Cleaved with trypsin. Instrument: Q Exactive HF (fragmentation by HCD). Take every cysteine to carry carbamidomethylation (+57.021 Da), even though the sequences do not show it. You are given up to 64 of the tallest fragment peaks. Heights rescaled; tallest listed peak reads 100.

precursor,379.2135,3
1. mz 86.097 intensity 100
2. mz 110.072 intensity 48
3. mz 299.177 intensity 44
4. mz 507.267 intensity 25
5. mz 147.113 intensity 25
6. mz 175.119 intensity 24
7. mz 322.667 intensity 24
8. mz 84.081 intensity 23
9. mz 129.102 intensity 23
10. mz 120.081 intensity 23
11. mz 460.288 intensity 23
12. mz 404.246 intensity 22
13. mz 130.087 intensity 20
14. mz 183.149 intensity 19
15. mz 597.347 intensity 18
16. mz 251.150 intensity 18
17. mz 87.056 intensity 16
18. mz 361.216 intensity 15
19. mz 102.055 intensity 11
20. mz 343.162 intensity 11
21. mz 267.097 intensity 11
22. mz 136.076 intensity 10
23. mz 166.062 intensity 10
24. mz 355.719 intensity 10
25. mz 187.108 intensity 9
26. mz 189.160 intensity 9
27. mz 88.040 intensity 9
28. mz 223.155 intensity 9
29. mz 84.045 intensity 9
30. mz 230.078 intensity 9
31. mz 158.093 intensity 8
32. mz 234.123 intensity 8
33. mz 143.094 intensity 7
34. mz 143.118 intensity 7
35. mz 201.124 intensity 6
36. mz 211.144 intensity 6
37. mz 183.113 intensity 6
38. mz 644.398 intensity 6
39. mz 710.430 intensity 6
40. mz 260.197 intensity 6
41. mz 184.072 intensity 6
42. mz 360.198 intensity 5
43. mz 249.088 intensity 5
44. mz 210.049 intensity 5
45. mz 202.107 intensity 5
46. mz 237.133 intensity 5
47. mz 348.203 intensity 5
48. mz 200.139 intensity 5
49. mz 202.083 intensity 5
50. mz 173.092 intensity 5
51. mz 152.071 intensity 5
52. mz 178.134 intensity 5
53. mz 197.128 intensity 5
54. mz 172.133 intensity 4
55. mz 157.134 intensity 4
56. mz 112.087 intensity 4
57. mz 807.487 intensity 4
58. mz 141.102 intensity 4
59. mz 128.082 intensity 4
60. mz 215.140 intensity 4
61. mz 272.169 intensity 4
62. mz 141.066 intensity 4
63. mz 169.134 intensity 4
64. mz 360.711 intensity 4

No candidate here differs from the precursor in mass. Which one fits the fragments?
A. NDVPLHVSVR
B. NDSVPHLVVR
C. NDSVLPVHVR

A, namely NDVPLHVSVR. Tally of matched b and y ions: 10 for A, 2 for B and 2 for C.

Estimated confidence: 99%
Explained peaks: 86.097 imm(L/I) | 110.072 imm(H) | 299.177 y5^2+ | 175.119 y1 | 460.288 y4 | 404.246 y7^2+ | 183.149 internal-PL-CO | 597.347 y5 | 251.150 internal-LH | 87.056 a1 | 361.216 y3 | 355.719 y6^2+ | 187.108 internal-VS | 88.040 imm(D) | 223.155 internal-LH-CO | 230.078 b2 | 158.093 y1-NH3 | 211.144 internal-PL | 710.430 y6 | 237.133 internal-HV | 348.203 internal-PLH | 202.083 a2 | 197.128 internal-VP | 112.087 imm(R-NH3) | 807.487 y7 | 169.134 internal-VP-CO